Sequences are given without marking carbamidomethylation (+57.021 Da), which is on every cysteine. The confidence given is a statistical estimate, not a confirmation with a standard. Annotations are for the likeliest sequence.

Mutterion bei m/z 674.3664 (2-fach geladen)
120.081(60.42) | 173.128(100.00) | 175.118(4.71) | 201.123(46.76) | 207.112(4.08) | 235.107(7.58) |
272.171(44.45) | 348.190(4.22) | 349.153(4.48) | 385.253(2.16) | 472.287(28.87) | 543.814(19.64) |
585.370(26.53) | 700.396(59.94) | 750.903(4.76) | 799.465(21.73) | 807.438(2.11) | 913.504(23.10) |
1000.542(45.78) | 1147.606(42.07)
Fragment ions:
175.118	y1+
272.171	y2+
385.253	y3+
472.287	y4+
585.370	y5+
700.396	y6+
799.465	y7+
913.504	y8+
1000.542	y9+
1147.606	y10+
201.123	b2+
348.190	b3+
173.128	a2+
207.112	internal-FS-CO
235.107	internal-FS
120.081	immonium F
ID: SIFSNVDISIPR
Confidence: almost certain, 99%
Elemental formula: C60H98N16O19 | Theoretical neutral mass: 1346.7194 Da | Error: -0.9 ppm | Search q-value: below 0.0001 | Observed mass: 1346.718 Da

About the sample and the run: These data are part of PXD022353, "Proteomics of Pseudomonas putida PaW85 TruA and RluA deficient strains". Sample origin: Pseudomonas putida KT2440. Recorded for this sample: strain: PaW85 (KT2440 isogenic); material: whole cells; genotype: wild type; medium: M9 glucose + casamino acids; time: mid-log phase. The proteins had been digested by trypsin. Instrument | LTQ Orbitrap XL.